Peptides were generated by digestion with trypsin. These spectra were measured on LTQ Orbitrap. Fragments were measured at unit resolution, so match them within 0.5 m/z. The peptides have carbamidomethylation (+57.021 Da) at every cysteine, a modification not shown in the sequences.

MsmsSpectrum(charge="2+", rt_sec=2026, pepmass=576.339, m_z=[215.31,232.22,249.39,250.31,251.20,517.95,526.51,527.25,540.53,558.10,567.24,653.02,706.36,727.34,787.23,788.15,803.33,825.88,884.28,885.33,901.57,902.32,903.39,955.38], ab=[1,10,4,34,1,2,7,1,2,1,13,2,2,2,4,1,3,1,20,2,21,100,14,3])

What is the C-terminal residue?
That is lysine (K).

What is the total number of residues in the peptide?
10 residues in total.

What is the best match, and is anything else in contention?
VPEVDIK(+6.02)DPK(+6.02) (secure, 99%)

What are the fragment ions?
232.22: y2-H2O
250.31: y2
526.51: y9^2
567.24: p-H2O^2
653.02: b6
787.23: b7
788.15: b7 isotope
884.28: b8-H2O
902.32: b8
903.39: b8 isotope
955.38: y8

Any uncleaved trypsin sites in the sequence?
Count: 0.

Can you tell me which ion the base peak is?
m/z 902.32: b8, the first 8 residues (VPEVDIKD), charge 1+.